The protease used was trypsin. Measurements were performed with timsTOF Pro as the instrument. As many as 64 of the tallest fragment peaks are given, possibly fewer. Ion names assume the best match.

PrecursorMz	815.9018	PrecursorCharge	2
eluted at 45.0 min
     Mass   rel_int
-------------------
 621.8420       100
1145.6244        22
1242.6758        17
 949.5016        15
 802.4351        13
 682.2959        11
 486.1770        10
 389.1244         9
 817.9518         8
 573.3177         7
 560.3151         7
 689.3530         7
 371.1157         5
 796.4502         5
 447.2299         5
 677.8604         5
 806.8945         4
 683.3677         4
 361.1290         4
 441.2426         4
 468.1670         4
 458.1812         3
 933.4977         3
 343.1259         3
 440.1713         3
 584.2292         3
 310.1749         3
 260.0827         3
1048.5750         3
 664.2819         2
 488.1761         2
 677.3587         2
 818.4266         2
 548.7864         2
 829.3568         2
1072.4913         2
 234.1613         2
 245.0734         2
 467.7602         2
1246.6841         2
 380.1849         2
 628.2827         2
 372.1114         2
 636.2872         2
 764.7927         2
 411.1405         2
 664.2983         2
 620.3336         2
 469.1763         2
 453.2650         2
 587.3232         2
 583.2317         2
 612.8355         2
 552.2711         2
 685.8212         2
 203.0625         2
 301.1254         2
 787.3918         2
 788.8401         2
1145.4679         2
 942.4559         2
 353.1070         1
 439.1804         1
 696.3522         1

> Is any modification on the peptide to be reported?
No modifications to list.

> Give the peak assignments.
621.8420 (y(10)++), 1145.6244 (y(9)), 1242.6758 (y(10)), 949.5016 (y(7)), 802.4351 (y(6)), 682.2959 (b(7)), 486.1770 (b(5)), 389.1244 (b(4)), 573.3177 (y(9)++), 560.3151 (y(4)), 689.3530 (y(5)), 371.1157 (b(4)-H2O), 447.2299 (y(3)), 677.8604 (y(11)-NH3++), 806.8945 (parent-H2O++), 683.3677 (internal PPVFLE), 361.1290 (a(4)), 441.2426 (internal PPVF), 468.1670 (b(5)-H2O), 458.1812 (a(5)), 310.1749 (y(2)), 260.0827 (b(3)), 1048.5750 (y(8)), 677.3587 (y(11)-H2O++), 829.3568 (b(8)), 245.0734 (internal DE), 664.2983 (b(7)-H2O), 583.2317 (b(6)), 612.8355 (y(10)-H2O++), 203.0625 (internal SD), 301.1254 (internal HY), 787.3918 (y(13)++), 942.4559 (b(9)), 439.1804 (internal DEPP)

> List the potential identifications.
GSDEPPVFLEIHYK (very high)

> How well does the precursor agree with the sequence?
m/z calculated: 815.9092. Resulting error: -9.1 ppm.

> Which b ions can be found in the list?
b3, b4, b5, b6, b7, b8 and b9.

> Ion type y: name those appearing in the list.
y2, y3, y4, y5, y6, y7, y8, y9, y10 and y13.

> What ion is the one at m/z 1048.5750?
Assignment for m/z 1048.5750: y(8), i.e. the last 8 residues (VFLEIHYK), charge 1+.